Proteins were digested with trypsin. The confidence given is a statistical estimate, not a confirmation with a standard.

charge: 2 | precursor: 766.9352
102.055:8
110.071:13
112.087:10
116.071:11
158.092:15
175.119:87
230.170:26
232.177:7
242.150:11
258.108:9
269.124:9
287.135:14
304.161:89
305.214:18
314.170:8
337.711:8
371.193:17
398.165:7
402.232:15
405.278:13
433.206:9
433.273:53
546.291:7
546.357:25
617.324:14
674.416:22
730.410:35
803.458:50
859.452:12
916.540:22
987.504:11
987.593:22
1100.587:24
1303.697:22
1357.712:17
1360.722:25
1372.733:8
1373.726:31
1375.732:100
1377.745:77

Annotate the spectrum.
y1	175.119
y2	304.161
y3	433.206
y4	546.291
y5	617.324
y6	730.410
y7	859.452
y8	987.504
y9	1100.587
b1	433.273
b2	546.357
b3	674.416
b4	803.458
b5	916.540
y1-NH3	158.092
y2-NH3	287.135
a1	405.278
int LQ	242.150
int QE	258.108
int ELA	314.170
int LQE	371.193
E immonium	102.055
R-NH3 immonium	112.087
tag ion	305.214

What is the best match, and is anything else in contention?
  (tmtpro)-QLQELALEER	99%

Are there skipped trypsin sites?
No.

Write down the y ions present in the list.
y1, y2, y3, y4, y5, y6, y7, y8 and y9.